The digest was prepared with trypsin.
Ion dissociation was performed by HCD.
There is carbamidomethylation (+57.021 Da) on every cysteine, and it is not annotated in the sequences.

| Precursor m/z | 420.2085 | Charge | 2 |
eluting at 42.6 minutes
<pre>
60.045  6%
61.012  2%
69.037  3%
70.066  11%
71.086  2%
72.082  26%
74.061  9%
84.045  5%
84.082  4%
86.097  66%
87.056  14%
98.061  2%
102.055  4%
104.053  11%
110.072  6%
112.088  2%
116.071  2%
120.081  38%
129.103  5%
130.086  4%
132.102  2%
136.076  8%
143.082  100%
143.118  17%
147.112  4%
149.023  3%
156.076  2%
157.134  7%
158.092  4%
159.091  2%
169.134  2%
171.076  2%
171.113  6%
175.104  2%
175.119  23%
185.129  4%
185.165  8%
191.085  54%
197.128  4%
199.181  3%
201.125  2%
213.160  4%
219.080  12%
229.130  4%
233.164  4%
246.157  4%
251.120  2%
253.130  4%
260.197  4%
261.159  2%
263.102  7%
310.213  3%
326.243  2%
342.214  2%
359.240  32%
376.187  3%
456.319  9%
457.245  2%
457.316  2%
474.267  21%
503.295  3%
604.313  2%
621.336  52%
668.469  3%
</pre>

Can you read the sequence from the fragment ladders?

Precursor m/z 420.2085, charge 2+, neutral mass 838.402 Da.

The y series is read from the C-terminus and starts from water plus a proton (19.018):
y1 175.119: +156.101 = R
y2 246.157: +71.038 = A
y3 359.240: +113.083 = L/I
y4 474.267: +115.027 = D
y5 621.336: +147.069 = F
Delta (MH+ - last y): 218.07 = a gap that could be A + M(+15.99), or M + S

From these steps alone: [218.07 Da]FDLAR. I and L are not distinguished.

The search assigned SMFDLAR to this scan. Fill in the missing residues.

Gap 218.07 -> SM (218.073)
Peptide mass: 838.401 Da (calculated).

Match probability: 0.99
Assigned peaks: 175.119 (y1+ +R), 246.157 (y2+ +A), 359.240 (y3+ +L), 474.267 (y4+ +D), 621.336 (y5+ +F), 219.080 (b2+ +SM), 158.092 (y1-NH3+), 229.130 (y2-NH3+), 342.214 (y3-NH3+), 457.245 (y4-NH3+), 604.313 (y5-NH3+), 60.045 (a1+), 191.085 (a2+), 157.134 (internal-LA-CO), 185.129 (internal-LA), 263.102 (internal-FD), 376.187 (internal-FDL), 86.097 (imm(L/I)), 104.053 (imm(M)), 112.088 (imm(R-NH3)), 120.081 (imm(F))